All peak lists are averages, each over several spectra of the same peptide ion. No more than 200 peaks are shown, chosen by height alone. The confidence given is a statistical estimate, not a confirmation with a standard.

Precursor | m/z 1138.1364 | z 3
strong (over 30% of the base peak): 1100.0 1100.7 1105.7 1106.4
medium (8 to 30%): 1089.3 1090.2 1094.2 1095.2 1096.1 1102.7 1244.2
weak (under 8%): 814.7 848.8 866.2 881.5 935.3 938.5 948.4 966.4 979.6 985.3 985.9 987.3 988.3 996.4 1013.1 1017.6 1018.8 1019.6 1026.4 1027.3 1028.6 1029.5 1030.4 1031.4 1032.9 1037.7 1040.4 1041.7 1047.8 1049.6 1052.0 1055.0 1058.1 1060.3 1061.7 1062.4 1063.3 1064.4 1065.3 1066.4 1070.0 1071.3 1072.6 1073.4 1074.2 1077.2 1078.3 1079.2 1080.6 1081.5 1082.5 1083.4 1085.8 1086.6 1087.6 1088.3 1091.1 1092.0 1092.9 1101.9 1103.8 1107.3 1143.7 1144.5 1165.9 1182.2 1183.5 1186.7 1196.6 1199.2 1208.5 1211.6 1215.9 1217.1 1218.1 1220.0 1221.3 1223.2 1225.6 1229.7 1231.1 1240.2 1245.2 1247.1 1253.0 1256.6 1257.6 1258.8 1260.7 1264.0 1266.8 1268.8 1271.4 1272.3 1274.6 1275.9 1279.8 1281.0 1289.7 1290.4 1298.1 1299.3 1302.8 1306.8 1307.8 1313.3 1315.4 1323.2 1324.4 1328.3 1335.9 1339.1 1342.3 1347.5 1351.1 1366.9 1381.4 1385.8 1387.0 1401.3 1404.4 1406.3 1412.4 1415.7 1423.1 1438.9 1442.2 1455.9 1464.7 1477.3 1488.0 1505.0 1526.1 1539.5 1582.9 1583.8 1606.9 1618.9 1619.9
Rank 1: C[Carbamidomethyl]SDENNYSNEKNYS[Phospho]NEKDIFNSLEYQK
Confidence in the match: tentative
Alternatives: C[Carbamidomethyl]SDENNYS[Phospho]NEKNYSNEKDIFNSLEYQK, doubtful
Too few site-determining ions to place the modification firmly.
Peak labels under the best match: 881.5 is y7, 1105.7 is precursor-H3PO4³⁺

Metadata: Sample: Plasmodium falciparum. For these spectra the fragmentation method was CID. Fragment masses are of low resolution, good to about 0.5 m/z.